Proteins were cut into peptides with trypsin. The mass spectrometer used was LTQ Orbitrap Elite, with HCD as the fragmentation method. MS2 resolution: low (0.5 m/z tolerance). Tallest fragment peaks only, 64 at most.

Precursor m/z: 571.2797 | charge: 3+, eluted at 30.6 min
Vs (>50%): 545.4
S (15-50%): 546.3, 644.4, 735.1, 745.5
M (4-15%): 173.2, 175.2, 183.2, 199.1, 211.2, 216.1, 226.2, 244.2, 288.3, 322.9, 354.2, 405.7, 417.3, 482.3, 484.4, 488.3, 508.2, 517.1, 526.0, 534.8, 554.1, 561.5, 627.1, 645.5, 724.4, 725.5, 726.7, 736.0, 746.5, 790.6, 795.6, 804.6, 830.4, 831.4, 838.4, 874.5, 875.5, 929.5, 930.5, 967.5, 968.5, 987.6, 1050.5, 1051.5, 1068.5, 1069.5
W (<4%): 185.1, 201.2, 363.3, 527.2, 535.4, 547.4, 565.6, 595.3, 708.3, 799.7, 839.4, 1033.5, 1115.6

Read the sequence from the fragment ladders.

The neutral mass is 1710.817 Da for the 3+ precursor at m/z 571.2797.

Start at 19.018 (water plus a proton) and follow the y series from the C-terminus:
y1 175.2: +156.2 = R
y2 288.3: +113.1 = L/I
y3 417.3: +129.0 = E
y4 488.3: +71.0 = A
y5 545.4: +57.1 = G
y6 644.4: +99.0 = V
y7 745.5: +101.1 = T
y8 874.5: +129.0 = E
y9 987.6: +113.1 = L/I
y10 1115.6: +128.0 = K/Q
Taking the last y ion from MH+ leaves 596.2 = a stretch that the mass alone does not identify

The b ions, taken from the N-terminus, build up from a proton (1.007):
b2 244.2: +243.2 = a gap (could be D + K/Q, or E + N, or G + W, or R + S, in either order)
b(n) 838.4: +594.2 = a stretch that the mass alone does not identify
b(n) 967.5: +129.1 = E
b(n) 1068.5: +101.0 = T

The complement of y 1115.6 lies 353.0 from b 244.2: a stretch that the mass alone does not identify

The steps fix (243.2 Da)(353.0 Da)(K/Q)LETVGAELR, where a mass stands for residues that they leave open. Each L may be isoleucine.

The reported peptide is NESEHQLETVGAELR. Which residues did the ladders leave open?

Gap 243.2 -> NE (243.086)
Gap 353.0 -> SEH (353.134)
Whole peptide: calculated 1710.817 Da, measured 1710.817.

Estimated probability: 99%
Ions assigned: 175.2: y1 +R, 288.3: y2 +L, 417.3: y3 +E, 488.3: y4 +A, 545.4: y5 +G, 644.4: y6 +V, 322.9: y6^2, 745.5: y7 +T, 874.5: y8 +E, 987.6: y9 +L, 1115.6: y10 +Q, 627.1: y11^2 +H, 735.1: y13^2 +SE, 799.7: y14^2 +E, 244.2: b2 +NE, 363.3: b6^2, 838.4: b7 +L, 967.5: b8 +E, 1068.5: b9 +T, 534.8: b9^2, 226.2: b2-H2O, 708.3: b6-NH3, 1050.5: b9-H2O, 526.0: b9-H2O^2, 216.1: a2, 546.3: y5+i, 645.5: y6+i, 746.5: y7+i, 839.4: b7+i, 875.5: y8+i, 968.5: b8+i, 1051.5: b9-H2O+i, 1069.5: b9+i